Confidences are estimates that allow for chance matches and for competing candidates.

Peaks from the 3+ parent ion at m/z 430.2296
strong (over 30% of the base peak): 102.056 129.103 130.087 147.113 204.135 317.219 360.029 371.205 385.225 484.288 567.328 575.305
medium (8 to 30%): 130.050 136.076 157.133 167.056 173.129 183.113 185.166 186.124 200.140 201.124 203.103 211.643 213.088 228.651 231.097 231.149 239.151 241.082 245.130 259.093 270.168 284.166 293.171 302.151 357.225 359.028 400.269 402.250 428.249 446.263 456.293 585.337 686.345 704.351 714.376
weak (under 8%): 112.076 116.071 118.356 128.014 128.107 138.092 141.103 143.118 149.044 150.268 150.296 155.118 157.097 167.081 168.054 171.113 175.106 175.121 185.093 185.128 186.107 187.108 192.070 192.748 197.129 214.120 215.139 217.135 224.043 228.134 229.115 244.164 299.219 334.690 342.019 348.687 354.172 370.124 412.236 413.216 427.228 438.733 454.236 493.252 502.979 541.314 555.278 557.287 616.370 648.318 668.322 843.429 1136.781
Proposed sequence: VRDLTEEELGK (99%)
Calculated monoisotopic mass: 1287.6670 Da
Precursor mass error: -0.1 ppm
Backbone bonds with an ion: 8 of 10
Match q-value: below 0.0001
From protein: Small ribosomal subunit protein uS13 (rpsM, P20282)
Location: 45-55
Peak labels: 102.056: E immonium | 129.103: y1-H2O | 130.087: y1-NH3 | 143.118: internal LG-CO | 147.113: y1 | 171.113: internal LG | 186.107: b3++ | 186.124: y2-H2O | 187.108: y2-NH3 | 197.129: internal LT-H2O | 203.103: internal TE-CO | 204.135: y2 | 213.088: internal TE-H2O | 215.139: internal LT | 231.097: internal TE | 239.151: b2-NH3 | 241.082: internal EE-H2O | 259.093: internal EE | 284.166: b5-H2O++ | 293.171: b5++ | 317.219: y3 | 348.687: b6-H2O++ | 371.205: b3 | 428.249: y4-H2O | 446.263: y4 | 456.293: a4 | 484.288: b4 | 567.328: b5-H2O | 575.305: y5 | 585.337: b5 | 686.345: y6-H2O | 704.351: y6 | 714.376: b6 | 843.429: b7

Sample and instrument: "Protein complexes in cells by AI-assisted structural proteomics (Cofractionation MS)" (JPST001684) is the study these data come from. The sample under study is from Bacillus subtilis subsp. subtilis str. 168. Conditions of this sample: strain: 168. Cleaved with trypsin. Measured on Q Exactive.